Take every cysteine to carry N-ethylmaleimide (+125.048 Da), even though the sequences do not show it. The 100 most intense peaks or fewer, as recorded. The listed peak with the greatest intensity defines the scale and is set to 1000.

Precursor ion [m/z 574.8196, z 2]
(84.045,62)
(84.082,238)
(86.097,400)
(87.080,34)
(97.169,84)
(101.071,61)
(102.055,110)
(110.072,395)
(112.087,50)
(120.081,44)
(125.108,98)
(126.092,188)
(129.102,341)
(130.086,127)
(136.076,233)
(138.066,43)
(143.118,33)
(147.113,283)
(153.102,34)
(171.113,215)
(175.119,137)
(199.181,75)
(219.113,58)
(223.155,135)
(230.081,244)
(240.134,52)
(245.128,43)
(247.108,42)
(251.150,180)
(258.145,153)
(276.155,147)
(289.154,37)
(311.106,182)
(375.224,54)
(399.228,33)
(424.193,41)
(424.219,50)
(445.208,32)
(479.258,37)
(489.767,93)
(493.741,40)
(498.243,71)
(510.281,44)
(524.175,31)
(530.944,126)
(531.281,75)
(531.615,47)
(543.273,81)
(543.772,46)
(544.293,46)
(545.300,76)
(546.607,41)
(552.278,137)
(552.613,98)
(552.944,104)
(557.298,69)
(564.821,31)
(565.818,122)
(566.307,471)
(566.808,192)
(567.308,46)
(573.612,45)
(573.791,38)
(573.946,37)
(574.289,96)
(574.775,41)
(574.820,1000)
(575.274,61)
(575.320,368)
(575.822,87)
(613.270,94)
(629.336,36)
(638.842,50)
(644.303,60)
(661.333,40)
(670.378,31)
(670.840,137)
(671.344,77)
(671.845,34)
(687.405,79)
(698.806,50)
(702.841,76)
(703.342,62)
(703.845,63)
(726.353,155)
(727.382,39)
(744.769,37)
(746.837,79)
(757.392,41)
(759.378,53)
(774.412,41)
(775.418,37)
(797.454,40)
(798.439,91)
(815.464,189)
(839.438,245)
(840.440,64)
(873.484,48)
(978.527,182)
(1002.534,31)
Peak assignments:
mz,ion
147.11,y1 +K
276.16,y2 +E
375.22,y3 +V
687.41,y6 +QAL
815.46,y7 +Q
978.53,y8 +Y
489.77,y8++
171.11,b1 +[Acetyl]-K
661.33,b5
774.41,b6 +L
873.48,b7 +V
1002.53,b8 +E
129.10,y1-H2O
130.09,y1-NH3
258.15,y2-H2O
670.38,y6-NH3
797.45,y7-H2O
798.44,y7-NH3
399.23,y7-H2O++
445.21,b3-NH3
644.30,b5-NH3
757.39,b6-NH3
143.12,a1
565.82,precursor-H2O++
566.31,precursor-NH3++
574.82,precursor++
84.05,Imm-E-H2O
84.08,Imm-K-NH3
86.10,Imm-L/I
101.07,Imm-Q
102.06,Imm-E
136.08,Imm-Y
566.81,precursor-NH3++ 13C
567.31,precursor-NH3++ 13C2
575.32,precursor++ 13C
575.82,precursor++ 13C2
775.42,b6 13C
Matches:
  [Acetyl]-KYQQALVEK | 0.90
PTMs: acetylation on the N-terminus
Formula: C52H85N13O16
Theoretical neutral mass: 1147.6237 Da
Precursor error: +0.8 ppm
Matched intensity: 53%
Bonds covered: 7 of 8
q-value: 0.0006
Residues the ladder does not order: Q4-A5

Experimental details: Species sampled: Drosophila melanogaster. Conditions of this sample: strain: S2R+; material: cells; genotype: control knockdown (lacZ dsRNA). Proteolysis was carried out with trypsin. Recorded with HCD fragmentation (instrument: Q Exactive Plus).